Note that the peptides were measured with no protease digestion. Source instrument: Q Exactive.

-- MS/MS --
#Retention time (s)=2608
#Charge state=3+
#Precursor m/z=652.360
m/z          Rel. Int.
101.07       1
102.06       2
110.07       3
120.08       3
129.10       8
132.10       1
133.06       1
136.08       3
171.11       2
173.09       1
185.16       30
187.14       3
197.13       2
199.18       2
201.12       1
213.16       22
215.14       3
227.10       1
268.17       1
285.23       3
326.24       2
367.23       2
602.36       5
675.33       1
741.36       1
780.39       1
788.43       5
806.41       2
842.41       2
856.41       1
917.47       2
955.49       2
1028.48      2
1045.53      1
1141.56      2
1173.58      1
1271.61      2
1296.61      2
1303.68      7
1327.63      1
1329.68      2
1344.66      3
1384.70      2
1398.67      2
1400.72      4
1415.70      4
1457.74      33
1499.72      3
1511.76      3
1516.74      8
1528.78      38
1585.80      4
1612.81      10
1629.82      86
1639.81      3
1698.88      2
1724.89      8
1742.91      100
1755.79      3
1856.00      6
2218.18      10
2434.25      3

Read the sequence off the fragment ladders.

The 3+ precursor ion, m/z 652.360, has neutral mass 1954.058 Da.

The y-ion series, read from the C-terminus, with a start of 19.018 (water plus a proton):
y1 132.10: +113.08 = L/I
y ion 602.36: +470.26 = residues not identified by this step
y ion 788.43: +186.07 = possibly W, or A + D, or E + G
y ion 917.47: +129.04 = E
y ion 1045.53: +128.06 = Q
y ion 1173.58: +128.05 = Q
y ion 1329.68: +156.10 = R
y ion 1400.72: +71.04 = A
y ion 1457.74: +57.02 = G
y ion 1528.78: +71.04 = A
y ion 1629.82: +101.04 = T
y ion 1742.91: +113.09 = L/I
y ion 1856.00: +113.09 = L/I
MH+ minus the last y ion: 99.07 = V

Take a proton (1.007) as the start and read the b series from the N-terminus:
b2 213.16: +212.15 = possibly L/I + V
b3 326.24: +113.08 = L/I

So far the sequence reads VLLTAGARQQE[186.07 Da][470.26 Da]L, with masses in place of the unread parts. Mass does not tell L from I, so L stands for either.

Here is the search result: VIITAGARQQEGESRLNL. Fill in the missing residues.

GE accounts for the 186.07 gap (calc. 186.064).
SRLN accounts for the 470.26 gap (calc. 470.260).
Peptide mass: 1954.060 Da (calculated).

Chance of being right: 0.99
Annotated peaks:
101.07,immonium Q
102.06,immonium E
132.10,y1
173.09,TA internal
185.16,a2
187.14,IT-CO internal
197.13,IT-H2O internal
213.16,b2
215.14,IT internal
326.24,b3
602.36,y5
788.43,y7
806.41,y15-H2O++
917.47,y8
1045.53,y9
1173.58,y10
1329.68,y11
1400.72,y12
1457.74,y13
1511.76,y14-NH3
1528.78,y14
1612.81,y15-NH3
1629.82,y15
1724.89,y16-H2O
1742.91,y16
1856.00,y17